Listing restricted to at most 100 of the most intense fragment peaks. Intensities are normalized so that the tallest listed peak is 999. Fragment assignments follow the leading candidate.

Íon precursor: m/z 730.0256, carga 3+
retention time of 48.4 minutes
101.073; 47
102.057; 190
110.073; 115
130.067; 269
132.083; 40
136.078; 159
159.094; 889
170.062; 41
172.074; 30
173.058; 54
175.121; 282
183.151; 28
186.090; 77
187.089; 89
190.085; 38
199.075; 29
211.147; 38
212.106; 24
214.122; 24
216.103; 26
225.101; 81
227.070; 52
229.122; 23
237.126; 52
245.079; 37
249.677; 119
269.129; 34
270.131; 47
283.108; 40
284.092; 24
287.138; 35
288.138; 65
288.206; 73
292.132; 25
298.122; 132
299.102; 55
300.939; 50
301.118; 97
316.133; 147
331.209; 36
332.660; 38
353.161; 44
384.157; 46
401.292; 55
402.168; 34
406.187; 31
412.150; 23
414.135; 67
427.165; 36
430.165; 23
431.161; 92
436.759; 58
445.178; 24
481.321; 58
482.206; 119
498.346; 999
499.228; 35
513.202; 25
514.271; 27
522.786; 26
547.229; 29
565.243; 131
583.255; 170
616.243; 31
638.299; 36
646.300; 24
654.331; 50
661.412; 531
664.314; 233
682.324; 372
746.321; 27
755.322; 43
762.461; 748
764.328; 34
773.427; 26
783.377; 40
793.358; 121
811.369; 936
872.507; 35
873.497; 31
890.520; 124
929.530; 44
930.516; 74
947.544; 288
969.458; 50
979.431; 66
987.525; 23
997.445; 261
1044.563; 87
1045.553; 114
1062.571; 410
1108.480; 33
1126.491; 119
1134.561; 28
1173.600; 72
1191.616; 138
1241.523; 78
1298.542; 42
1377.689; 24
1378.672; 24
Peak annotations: [(175.121, "y1"), (288.206, "y2"), (401.292, "y3"), (498.346, "y4"), (249.677, "y4^2"), (661.412, "y5"), (331.209, "y5^2"), (762.461, "y6"), (890.520, "y7"), (947.544, "y8"), (1062.571, "y9"), (1191.616, "y10"), (1377.689, "y11"), (225.101, "b2"), (353.161, "b3"), (482.206, "b4"), (583.255, "b5"), (292.132, "b5^2"), (682.324, "b6"), (811.369, "b7"), (406.187, "b7^2"), (997.445, "b8"), (499.228, "b8^2"), (1126.491, "b9"), (1241.523, "b10"), (1298.542, "b11"), (764.328, "b13^2"), (481.321, "y4-17"), (872.507, "y7-18"), (873.497, "y7-17"), (436.759, "y7-18^2"), (929.530, "y8-18"), (930.516, "y8-17"), (1044.563, "y9-18"), (1045.553, "y9-17"), (522.786, "y9-18^2"), (1173.600, "y10-18"), (565.243, "b5-18"), (664.314, "b6-18"), (332.660, "b6-18^2"), (793.358, "b7-18"), (979.431, "b8-18"), (1108.480, "b9-18"), (755.322, "b13-18^2"), (654.331, "a6"), (783.377, "a7"), (969.458, "a8"), (173.058, "internal-DG"), (183.151, "internal-PL-28"), (186.090, "internal-GQ"), (211.147, "internal-PL"), (216.103, "internal-SQ"), (227.070, "internal-ED-18"), (229.122, "internal-VE"), (245.079, "internal-ED"), (269.129, "internal-GQT-18"), (287.138, "internal-GQT"), (288.138, "internal-EW-28"), (298.122, "internal-EW-18"), (301.118, "internal-DGQ"), (316.133, "internal-EW"), (402.168, "internal-DGQT"), (427.165, "internal-EWE-18"), (430.165, "internal-EDGQ"), (431.161, "internal-WED"), (445.178, "internal-EWE"), (101.073, "immonium Q"), (102.057, "immonium E"), (110.073, "immonium H"), (136.078, "immonium Y"), (159.094, "immonium W")]
Ranking:
1. HSQETVEWEDGQTYPLIR (prob. 99%)
Mods: none
Monoisotopic mass: 2187.0233 Da
Precursor mass error: +14.5 ppm
Backbone bonds with an ion: 16 of 17
Protein: Large ribosomal subunit protein bL31B (rpmE2, A0AAW9JW86)
Taxon: Carnobacterium maltaromaticum
Likely co-fragmented peptide: GGVIM(ox)DVINAEQAK (2+), giving b3 214.122, y7 773.427, y9 987.525, y10 1134.561

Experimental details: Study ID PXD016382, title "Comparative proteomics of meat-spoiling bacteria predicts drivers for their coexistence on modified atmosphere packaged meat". The proteins underwent trypsin digestion. The spectra come from Q Exactive HF-X, and fragmentation was by HCD.